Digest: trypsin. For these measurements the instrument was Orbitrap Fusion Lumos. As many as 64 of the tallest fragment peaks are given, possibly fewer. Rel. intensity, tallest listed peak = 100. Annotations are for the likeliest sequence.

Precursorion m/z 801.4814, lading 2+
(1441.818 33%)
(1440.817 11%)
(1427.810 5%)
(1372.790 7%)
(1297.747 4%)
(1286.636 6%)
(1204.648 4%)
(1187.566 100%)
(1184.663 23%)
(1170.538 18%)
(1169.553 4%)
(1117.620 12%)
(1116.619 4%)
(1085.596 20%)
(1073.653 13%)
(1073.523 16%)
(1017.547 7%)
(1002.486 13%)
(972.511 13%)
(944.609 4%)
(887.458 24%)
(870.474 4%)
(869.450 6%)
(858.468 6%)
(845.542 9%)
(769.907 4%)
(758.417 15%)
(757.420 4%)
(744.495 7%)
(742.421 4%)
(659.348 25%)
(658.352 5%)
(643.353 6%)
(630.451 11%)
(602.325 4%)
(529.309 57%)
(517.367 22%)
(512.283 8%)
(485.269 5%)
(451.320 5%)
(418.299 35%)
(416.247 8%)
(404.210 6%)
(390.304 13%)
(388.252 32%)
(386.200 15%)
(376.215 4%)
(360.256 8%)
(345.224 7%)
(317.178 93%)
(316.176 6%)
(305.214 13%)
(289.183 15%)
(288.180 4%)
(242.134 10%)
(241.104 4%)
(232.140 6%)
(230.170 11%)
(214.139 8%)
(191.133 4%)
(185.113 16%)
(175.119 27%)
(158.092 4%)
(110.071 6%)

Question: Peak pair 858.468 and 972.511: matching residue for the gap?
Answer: Here the gap is 114.043, a match for asparagine (N) with its residue mass of 114.043.

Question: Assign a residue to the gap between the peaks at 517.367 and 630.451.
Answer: A difference of 113.084 is observed; it matches leucine or isoleucine (L/I), residue mass 113.084.

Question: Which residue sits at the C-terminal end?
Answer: Arginine (R).

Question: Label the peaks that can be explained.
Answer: 158.092: y1-NH3; 175.119: y1; 305.214: whole tag; 345.224: y3; 390.304: a1; 418.299: b1; 512.283: y5-NH3; 517.367: b2; 529.309: y5; 630.451: b3; 658.352: y6; 744.495: b4; 757.420: y7; 845.542: b5; 858.468: y8; 944.609: b6; 972.511: y9; 1073.653: b7; 1085.596: y10; 1184.663: y11

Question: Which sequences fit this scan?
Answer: {"(+304.21)-LVINTVEPSAVR": "very high"}